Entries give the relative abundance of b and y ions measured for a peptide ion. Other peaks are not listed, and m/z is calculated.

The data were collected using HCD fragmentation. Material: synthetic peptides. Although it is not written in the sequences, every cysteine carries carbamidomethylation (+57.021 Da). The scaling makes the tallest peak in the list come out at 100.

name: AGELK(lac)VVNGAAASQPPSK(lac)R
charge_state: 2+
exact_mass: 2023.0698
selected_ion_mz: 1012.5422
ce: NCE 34
mz: [129.066,175.119,258.108,371.193,559.320,571.302,571.309,656.373,670.377,769.445,784.431,871.463,942.500,1013.537,1084.575,1141.596]
intensity: [9,32,27,25,14,24,24,91,19,7,11,18,13,100,13,73]
label: ["b2+","y1+","b3+","b4+","y4+","y11++","b5+","y5+","b6+","b7+","y6+","y7+","y8+","y9+","y10+","y11+"]

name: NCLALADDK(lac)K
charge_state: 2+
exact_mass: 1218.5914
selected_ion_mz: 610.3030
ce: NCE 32
mz: [147.113,347.229,388.165,462.256,473.266,577.283,648.320,761.404,832.441,945.525,1105.556]
intensity: [25,95,54,36,10,70,88,65,100,89,13]
label: ["y1+","y2+","b3+","y3+","y8++","y4+","y5+","y6+","y7+","y8+","y9+"]

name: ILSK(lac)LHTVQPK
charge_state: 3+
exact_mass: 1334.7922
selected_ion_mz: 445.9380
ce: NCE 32
mz: [147.113,227.175,244.166,314.207,355.203,372.224,411.745,433.261,471.293,511.803,514.324,546.824,555.319,572.340,595.351,611.861,709.399,764.466,822.483,1022.599,1109.631]
intensity: [15,17,68,6,20,6,7,1,3,15,3,6,100,16,2,43,26,1,18,1,1]
label: ["y1+","b2+","y2+","b3+","y6++","y3+","y7++","b7++","y4+","y8++","b4+","b9++","y9++","y5+","b10++","y10++","y6+","b6+","y7+","y8+","y9+"]

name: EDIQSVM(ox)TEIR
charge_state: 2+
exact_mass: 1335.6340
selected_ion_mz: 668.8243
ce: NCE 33
mz: [175.119,245.077,288.203,333.168,358.161,382.702,417.246,486.219,490.247,518.293,573.251,665.329,764.397,851.429,979.488,1092.572]
intensity: [21,65,24,1,9,1,9,2,1,25,1,41,28,100,49,5]
label: ["y1+","b2+","y2+","y5++","b3+","y6++","y3+","b4+","y8++","y4+","b5+","y5+","y6+","y7+","y8+","y9+"]

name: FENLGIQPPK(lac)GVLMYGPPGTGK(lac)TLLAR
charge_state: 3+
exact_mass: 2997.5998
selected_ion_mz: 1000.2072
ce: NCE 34
mz: [175.119,246.156,277.118,359.240,391.161,504.245,543.319,561.267,573.372,591.846,674.351,773.488,802.409,830.509,988.579,1085.631,1099.106,1182.684,1239.706,1253.652,1352.721,1402.769,1533.809]
intensity: [46,7,26,16,20,9,22,8,12,100,15,7,24,23,18,70,29,71,81,27,11,30,15]
label: ["y1+","y2+","b2+","y3+","b3+","b4+","y10++","b5+","y5+","y11++","b6+","y6+","b7+","y7+","y9+","y10+","y20++","y11+","y12+","b11+","b12+","y13+","y14+"]

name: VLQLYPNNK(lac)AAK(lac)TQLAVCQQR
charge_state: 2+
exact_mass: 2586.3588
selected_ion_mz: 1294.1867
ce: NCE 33
mz: [175.119,213.160,303.178,341.218,431.236,454.302,617.366]
intensity: [13,21,8,100,8,20,7]
label: ["y1+","b2+","y2+","b3+","y3+","b4+","b5+"]

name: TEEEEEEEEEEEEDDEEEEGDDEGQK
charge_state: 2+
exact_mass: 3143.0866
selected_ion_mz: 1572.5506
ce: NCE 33
mz: [231.098,332.193,360.140,461.235,489.183,576.262,618.225,747.268,748.311,877.353,1006.396,1135.439]
intensity: [69,44,40,67,51,77,59,41,100,79,27,33]
label: ["b2+","y3+","b3+","y4+","b4+","y5+","b5+","b6+","y7+","y8+","y9+","y10+"]

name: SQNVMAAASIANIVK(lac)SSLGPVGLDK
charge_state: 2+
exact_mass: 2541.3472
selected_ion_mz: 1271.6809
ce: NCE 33
mz: [216.098,330.141,429.209,432.245,628.366,685.388,702.324,798.472,885.504,972.536,1172.652,1271.721,1498.848,1569.885]
intensity: [86,75,55,32,29,100,29,30,34,40,46,56,25,28]
label: ["b2+","b3+","b4+","y4+","y6+","y7+","b7+","y8+","y9+","y10+","y11+","y12+","y14+","y15+"]

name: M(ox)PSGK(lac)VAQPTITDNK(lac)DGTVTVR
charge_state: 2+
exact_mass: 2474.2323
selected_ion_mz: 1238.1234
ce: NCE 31
mz: [175.119,245.095,274.187,332.127,375.235,389.149,474.303,575.351,589.265,632.373,688.333,759.371,887.429,984.482,1061.559,1176.585,1198.614,1277.633,1390.717,1491.765,1588.818,1716.876,1787.913,1886.982]
intensity: [28,14,6,2,24,12,2,3,35,27,31,61,35,5,28,13,14,23,9,7,100,11,16,11]
label: ["y1+","b2+","y2+","b3+","y3+","b4+","y4+","y5+","b5+","y6+","b6+","b7+","b8+","b9+","y9+","y10+","b11+","y11+","y12+","y13+","y14+","y15+","y16+","y17+"]

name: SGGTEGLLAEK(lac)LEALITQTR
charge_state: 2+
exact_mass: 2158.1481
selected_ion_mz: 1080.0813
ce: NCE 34
mz: [175.119,276.167,505.273,602.278,618.357,731.441,802.478,931.521,1044.605,1244.721,1373.763,1444.801,1557.885]
intensity: [100,22,40,10,20,15,21,38,34,25,28,48,23]
label: ["y1+","y2+","y4+","b7+","y5+","y6+","y7+","y8+","y9+","y10+","y11+","y12+","y13+"]

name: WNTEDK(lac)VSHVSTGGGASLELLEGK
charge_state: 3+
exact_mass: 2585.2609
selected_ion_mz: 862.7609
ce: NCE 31
mz: [147.113,204.134,301.130,333.177,401.239,402.177,446.261,480.274,508.785,531.220,559.345,634.799,646.247,659.846,678.315,777.910,801.472,814.371,846.363,870.960,888.504,893.406,959.541,1014.469,1016.562,1028.531,1073.584,1093.053,1130.605,1143.577,1169.522,1192.074,1200.598,1231.653,1318.685,1355.623,1417.753,1456.670,1554.812]
intensity: [100,54,58,53,3,30,45,5,18,1,50,8,19,17,17,6,15,8,1,47,52,13,10,3,98,25,26,22,27,36,5,7,55,2,79,7,10,4,5]
label: ["y1+","y2+","b2+","y3+","y7++","b3+","y4+","y9++","y10++","b4+","y5+","b10++","b5+","y14++","b11++","y16++","y7+","b15++","b6+","y18++","y8+","b17++","y9+","b19++","y10+","y20++","y11+","y21++","y12+","y22++","b9+","b22++","y23++","y13+","y14+","b11+","y15+","b12+","y16+"]

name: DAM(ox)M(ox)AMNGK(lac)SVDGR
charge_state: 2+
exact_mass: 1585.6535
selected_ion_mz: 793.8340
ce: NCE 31
mz: [175.119,187.071,232.140,334.107,347.167,446.236,481.142,533.268,552.179,571.220,620.754,790.405,904.448,1035.489,1106.526]
intensity: [62,28,57,100,98,18,5,63,27,14,10,67,44,11,10]
label: ["y1+","b2+","y2+","b3+","y3+","y4+","b4+","y5+","b5+","b10++","b11++","y7+","y8+","y9+","y10+"]

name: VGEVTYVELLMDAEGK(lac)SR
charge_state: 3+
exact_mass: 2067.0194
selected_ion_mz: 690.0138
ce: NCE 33
mz: [157.097,175.119,260.148,262.151,286.140,360.188,385.208,462.267,483.221,486.256,519.289,648.331,649.319,719.368,748.388,834.395,877.430,965.436,990.514,1078.520,1103.598,1191.604,1320.646,1419.715,1420.703]
intensity: [7,12,2,16,20,1,8,10,1,3,88,54,20,63,9,100,26,82,18,29,4,7,6,2,1]
label: ["b2+","y1+","y4++","y2+","b3+","y6++","b4+","y3+","y8++","b5+","y4+","y5+","b6+","y6+","b7+","y7+","b8+","y8+","b9+","y9+","b10+","y10+","y11+","y12+","b13+"]